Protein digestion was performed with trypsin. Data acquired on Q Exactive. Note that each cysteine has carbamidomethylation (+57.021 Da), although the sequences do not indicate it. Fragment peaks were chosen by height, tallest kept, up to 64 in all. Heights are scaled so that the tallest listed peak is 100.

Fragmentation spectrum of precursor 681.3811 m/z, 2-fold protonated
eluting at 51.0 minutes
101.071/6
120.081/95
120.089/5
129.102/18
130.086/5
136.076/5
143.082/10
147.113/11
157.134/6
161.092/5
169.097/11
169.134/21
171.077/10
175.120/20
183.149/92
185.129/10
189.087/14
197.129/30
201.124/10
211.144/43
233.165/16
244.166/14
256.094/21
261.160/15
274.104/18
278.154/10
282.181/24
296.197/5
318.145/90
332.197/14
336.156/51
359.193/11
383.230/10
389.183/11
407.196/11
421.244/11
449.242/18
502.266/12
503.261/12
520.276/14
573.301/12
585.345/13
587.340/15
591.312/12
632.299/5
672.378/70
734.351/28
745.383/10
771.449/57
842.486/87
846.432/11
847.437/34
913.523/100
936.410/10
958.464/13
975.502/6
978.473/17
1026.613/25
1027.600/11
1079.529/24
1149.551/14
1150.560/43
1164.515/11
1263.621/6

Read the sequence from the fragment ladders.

The precursor sits at m/z 681.3811 with charge 2+, so the neutral mass is 1360.748 Da.

y ions in order from the C-terminus, measured from water plus a proton (19.018):
y1 147.113: +128.095 = K
y2 244.166: +97.053 = P
y 585.345: +341.179 = an open gap
y 672.378: +87.033 = S
y 771.449: +99.071 = V
y 842.486: +71.037 = A
y 913.523: +71.037 = A
y 1026.613: +113.090 = L/I
From the last y ion up to MH+: 335.14 = an open gap

Starting from a proton (1.007), the b series reads from the N-terminus:
b2 189.087: +188.080 = a gap (could be G + M, or S + T, in either order)
b3 336.156: +147.069 = F
b4 449.242: +113.086 = L/I
b5 520.276: +71.034 = A
b6 591.312: +71.036 = A

Sequence with mass gaps: <188.080>FLAAVS<341.179>PK. Each L may be isoleucine.

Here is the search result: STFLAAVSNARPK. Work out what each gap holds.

The gap of 188.080 is ST, calculated 188.080.
The gap of 341.179 is NAR, calculated 341.181.
Calculated mass 1360.746 Da; observed 1360.748 Da.

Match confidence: near certain, 99%
Fragment annotation: 913.523 is y9 | 120.081 is imm(F) | 318.145 is b3-H2O | 842.486 is y8 | 672.378 is y6 | 771.449 is y7 | 336.156 is b3 | 1026.613 is y10 | 449.242 is b4 | 129.102 is y1-H2O | 233.165 is int FL-CO | 587.340 is y11 2+ | 261.160 is int FL | 244.166 is y2 | 189.087 is b2 | 332.197 is int FLA | 520.276 is b5 | 585.345 is y5 | 502.266 is b5-H2O | 573.301 is b6-H2O | 591.312 is b6 | 421.244 is a4 | 147.113 is y1 | 185.129 is int LA | 171.077 is b2-H2O | 143.082 is int AA | 157.134 is int LA-CO | 130.086 is y1-NH3 | 161.092 is a2